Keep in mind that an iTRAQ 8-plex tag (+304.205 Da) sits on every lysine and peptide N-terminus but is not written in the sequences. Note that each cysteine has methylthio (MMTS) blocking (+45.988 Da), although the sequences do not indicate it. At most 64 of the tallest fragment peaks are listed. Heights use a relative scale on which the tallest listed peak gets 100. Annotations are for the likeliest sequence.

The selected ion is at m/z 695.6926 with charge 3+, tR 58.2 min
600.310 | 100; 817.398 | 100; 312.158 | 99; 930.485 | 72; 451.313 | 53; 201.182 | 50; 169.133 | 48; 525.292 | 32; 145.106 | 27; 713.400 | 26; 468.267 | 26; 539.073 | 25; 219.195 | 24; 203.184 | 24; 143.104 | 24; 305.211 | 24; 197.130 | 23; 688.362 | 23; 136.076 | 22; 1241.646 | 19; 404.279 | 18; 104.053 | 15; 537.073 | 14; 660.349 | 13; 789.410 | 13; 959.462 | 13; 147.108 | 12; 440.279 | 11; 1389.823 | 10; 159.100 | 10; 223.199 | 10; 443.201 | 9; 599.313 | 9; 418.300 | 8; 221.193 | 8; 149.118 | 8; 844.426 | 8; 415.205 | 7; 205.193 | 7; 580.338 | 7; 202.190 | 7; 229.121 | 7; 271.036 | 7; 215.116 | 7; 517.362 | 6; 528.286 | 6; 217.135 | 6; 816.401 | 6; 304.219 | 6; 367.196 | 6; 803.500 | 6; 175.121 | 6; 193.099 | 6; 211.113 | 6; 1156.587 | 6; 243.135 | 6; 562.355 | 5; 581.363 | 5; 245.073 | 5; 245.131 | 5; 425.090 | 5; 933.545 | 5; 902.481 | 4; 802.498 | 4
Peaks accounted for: y1 +K = 451.31, y2 +C = 600.31, y3 +L = 713.40, y4 +M = 844.43, y5 +D = 959.46, b1 +Y = 468.27, b2 +G = 525.29, b3 +Y = 688.36, b4 +E = 817.40, b5 +I = 930.49, b8 +PVD = 1241.65, a1 = 440.28, a3 = 660.35, a5 = 902.48, int(ML-CO) = 217.14, int(ML) = 245.13, imm(M) = 104.05, imm(Y) = 136.08, tag ion = 305.21
Proposed sequence: YGYEIPVDMLCK
Confidence: confident, 99%
Modifications: only the fixed ones | Monoisotopic mass: 2084.0606 Da | Backbone bonds with an ion: 10 of 11 | Protein match: Proteasome subunit alpha type-6 (PSMA6, P60900) | Protein's organism: Homo sapiens | Residues the ladder does not order: P6-V7

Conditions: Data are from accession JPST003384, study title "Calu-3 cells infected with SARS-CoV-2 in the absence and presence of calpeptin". The biological source of the sample is Homo sapiens. Experimental condition: strain: Calu-3; material: cells. The protein sample was treated with trypsin for digestion. MS/MS acquired on TripleTOF 5600.